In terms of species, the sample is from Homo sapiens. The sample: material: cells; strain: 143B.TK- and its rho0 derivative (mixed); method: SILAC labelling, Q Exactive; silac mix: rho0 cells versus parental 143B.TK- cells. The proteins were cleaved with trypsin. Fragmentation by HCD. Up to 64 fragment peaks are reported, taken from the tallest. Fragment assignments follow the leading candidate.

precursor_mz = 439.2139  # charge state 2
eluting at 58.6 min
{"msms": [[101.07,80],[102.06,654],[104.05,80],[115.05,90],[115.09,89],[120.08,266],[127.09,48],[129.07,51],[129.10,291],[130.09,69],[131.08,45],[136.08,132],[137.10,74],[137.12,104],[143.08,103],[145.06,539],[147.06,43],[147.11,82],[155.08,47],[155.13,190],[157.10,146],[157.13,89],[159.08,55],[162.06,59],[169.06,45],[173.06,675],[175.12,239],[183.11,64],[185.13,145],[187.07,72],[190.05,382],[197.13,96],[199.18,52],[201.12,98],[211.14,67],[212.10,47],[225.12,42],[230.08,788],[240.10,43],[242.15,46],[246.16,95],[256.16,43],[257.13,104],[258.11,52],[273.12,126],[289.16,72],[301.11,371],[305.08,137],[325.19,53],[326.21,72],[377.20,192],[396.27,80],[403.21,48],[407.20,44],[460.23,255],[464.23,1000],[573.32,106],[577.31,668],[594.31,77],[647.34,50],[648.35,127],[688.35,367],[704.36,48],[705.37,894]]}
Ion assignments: 175.12 y_1, 246.16 y_2, 377.20 y_3, 464.23 y_4, 577.31 y_5, 289.16 y_5++, 648.35 y_6, 705.37 y_7, 173.06 b_1, 230.08 b_2, 301.11 b_3, 688.35 y_7-NH3, 145.06 a_1, 273.12 a_3, 101.07 GA-CO internal, 129.07 GA internal, 157.13 AL-CO internal, 183.11 LS-H2O internal, 185.13 AL internal, 201.12 LS internal, 242.15 GAL internal, 102.06 imm. E, 104.05 imm. M
Putative peptide: (carb)-EGALSMAR
How sure: 0.99
Close rivals: none in contention
Molecular formula: C34H60N12O13S
Error: +1.0 ppm
Matched intensity: 65%
From protein: MYG1 exonuclease (MYG1, Q9HB07)
Species: Homo sapiens
Order not fixed by the main ion series: none